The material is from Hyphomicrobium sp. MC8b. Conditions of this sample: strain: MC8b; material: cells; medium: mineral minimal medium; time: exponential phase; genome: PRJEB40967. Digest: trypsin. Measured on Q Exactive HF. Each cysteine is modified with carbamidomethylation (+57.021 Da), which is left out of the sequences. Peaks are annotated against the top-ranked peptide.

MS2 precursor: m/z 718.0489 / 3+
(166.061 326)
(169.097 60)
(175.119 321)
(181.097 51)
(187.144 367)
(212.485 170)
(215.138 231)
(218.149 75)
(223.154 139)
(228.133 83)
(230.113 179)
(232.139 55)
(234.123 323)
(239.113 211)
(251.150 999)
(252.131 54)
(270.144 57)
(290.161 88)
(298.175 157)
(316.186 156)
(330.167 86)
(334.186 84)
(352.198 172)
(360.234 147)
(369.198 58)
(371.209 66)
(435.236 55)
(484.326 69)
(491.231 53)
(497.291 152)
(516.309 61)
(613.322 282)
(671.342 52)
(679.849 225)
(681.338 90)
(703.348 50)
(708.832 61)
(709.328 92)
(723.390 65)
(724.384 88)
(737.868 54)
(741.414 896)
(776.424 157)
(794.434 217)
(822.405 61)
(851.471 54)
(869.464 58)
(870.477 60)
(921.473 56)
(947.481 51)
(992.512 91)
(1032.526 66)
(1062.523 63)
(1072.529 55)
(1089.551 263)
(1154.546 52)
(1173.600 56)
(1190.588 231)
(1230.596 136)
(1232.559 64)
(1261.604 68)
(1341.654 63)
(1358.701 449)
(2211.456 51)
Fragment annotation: 360.23 [y_3 +GRK], 497.29 [y_4 +H], 741.41 [y_6 +PF], 371.21 [y_6++], 869.46 [y_7 +Q], 435.24 [y_7++], 1032.53 [y_8 +Y], 1089.55 [y_9 +G], 1190.59 [y_10 +T], 1358.70 [y_12 +PA], 679.85 [y_12++], 251.15 [b_2 +IH], 352.20 [b_3 +T], 794.43 [b_7], 724.38 [y_6-NH3], 1072.53 [y_9-NH3], 1173.60 [y_10-NH3], 1341.65 [y_12-NH3], 671.34 [y_12-NH3++], 334.19 [b_3-H2O], 776.42 [b_7-H2O], 223.15 [a_2], 169.10 [internal PA], 187.14 [internal TL-CO], 215.14 [internal TL], 230.11 [internal ATG], 239.11 [internal HT], 252.13 [internal PAT-H2O], 270.14 [internal PAT], 298.18 [internal TLT-H2O], 316.19 [internal TLT]
Call: IHTLTIDPATGYQPFHGRK (confidence 99%)
Modified residues: none; Formula: C98H150N28O27; Calculated monoisotopic mass: 2151.1225 Da; Precursor mass error: +1.1 ppm; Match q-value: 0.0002; Neutral mass: 2151.125 Da